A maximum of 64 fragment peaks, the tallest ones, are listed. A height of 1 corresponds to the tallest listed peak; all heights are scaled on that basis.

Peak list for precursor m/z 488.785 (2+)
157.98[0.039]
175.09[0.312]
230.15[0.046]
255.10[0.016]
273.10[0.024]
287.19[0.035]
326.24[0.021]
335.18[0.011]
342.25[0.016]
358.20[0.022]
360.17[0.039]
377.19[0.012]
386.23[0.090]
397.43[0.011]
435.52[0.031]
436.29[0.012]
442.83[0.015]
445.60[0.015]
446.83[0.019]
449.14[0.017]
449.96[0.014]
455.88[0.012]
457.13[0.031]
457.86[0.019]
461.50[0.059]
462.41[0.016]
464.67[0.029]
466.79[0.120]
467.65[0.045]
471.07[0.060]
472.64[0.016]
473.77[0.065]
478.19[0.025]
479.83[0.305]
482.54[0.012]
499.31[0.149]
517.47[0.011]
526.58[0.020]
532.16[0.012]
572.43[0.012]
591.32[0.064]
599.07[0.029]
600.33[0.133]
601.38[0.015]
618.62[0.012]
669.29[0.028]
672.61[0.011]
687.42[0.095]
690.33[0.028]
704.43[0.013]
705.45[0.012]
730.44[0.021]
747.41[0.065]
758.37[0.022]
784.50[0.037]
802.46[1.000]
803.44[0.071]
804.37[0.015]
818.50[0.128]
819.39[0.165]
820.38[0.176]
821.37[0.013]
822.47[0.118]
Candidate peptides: {"[TMT6plex]-GVLTSDR": "secure, 99%"}
Calculated mass: 975.5552 Da; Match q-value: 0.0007; Source protein: Pleckstrin homology-like domain family A member 2 (PHLDA2, Q53GA4); Taxon: Homo sapiens; Measured neutral mass: 975.555 Da
Explained peaks:
  157.98 y1-NH3
  175.09 y1
  273.10 y2-NH3
  287.19 b1
  358.20 a2
  360.17 y3-NH3
  386.23 b2
  478.19 y4
  479.83 parent-H2O^2
  499.31 b3
  591.32 y5
  600.33 b4
  601.38 b4 iso1
  687.42 b5
  690.33 y6
  784.50 b6-H2O
  802.46 b6
  803.44 b6 iso1

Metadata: Sampled organism(s): Homo sapiens. The sample: fraction: 18. Digestion: trypsin. Spectra were recorded on Orbitrap Fusion Lumos using CID fragmentation. Fragment m/z values are accurate only to about 0.5.